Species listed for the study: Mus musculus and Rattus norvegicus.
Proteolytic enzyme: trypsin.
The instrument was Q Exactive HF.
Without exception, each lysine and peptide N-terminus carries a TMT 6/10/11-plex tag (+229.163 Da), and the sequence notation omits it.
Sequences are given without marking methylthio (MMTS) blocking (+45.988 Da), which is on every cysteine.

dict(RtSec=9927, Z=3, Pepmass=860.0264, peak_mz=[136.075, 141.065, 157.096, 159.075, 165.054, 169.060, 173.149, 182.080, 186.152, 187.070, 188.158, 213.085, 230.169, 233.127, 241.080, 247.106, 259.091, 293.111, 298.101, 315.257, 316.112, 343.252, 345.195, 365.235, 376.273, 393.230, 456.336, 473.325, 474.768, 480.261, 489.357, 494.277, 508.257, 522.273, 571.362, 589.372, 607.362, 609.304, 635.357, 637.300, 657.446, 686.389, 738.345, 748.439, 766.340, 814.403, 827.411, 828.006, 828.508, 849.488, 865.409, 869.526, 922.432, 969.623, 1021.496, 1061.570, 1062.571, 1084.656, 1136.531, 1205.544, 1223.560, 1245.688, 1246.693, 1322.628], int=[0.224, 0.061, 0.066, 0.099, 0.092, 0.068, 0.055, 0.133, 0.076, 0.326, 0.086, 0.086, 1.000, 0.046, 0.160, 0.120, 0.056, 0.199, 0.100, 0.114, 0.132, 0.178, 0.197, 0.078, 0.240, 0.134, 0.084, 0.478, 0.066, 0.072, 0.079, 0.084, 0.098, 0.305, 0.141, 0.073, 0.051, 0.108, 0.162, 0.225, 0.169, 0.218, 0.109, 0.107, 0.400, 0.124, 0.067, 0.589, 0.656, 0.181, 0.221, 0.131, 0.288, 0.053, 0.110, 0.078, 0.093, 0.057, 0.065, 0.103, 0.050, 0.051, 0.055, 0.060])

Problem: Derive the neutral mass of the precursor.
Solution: That works out to 2577.057 Da: (m/z − 1.00728) × 3.

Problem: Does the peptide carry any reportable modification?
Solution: The answer is no.

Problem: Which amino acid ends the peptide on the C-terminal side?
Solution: Tyrosine (Y)

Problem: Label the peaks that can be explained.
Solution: {"136.08": "immonium Y", "182.08": "y1", "230.17": "tag ion", "293.11": "y2-H2O", "298.10": "int. EGE-H2O", "316.11": "int. EGE", "345.20": "b1", "480.26": "a2", "508.26": "b2", "609.30": "a3", "637.30": "b3", "738.35": "a4", "766.34": "b4", "865.41": "b5", "922.43": "b6", "1021.50": "b7", "1136.53": "b8", "1205.54": "b9-H2O", "1223.56": "b9", "1322.63": "b10"}

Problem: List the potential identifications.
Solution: DYEEVGVDSVEGEGEEEGEEY
Probability correct: 99%

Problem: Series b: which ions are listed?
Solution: b1, b2, b3, b4, b5, b6, b7, b8, b9 and b10.

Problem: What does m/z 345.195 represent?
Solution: The annotation at m/z 345.195 is b1, which stands for the first residue (D), charge 1+.

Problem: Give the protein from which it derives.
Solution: Tubulin alpha-1A chain (Tuba1a, P68369, Mus musculus), residues 431 to 451; the same sequence is also encoded elsewhere (other genes: 3).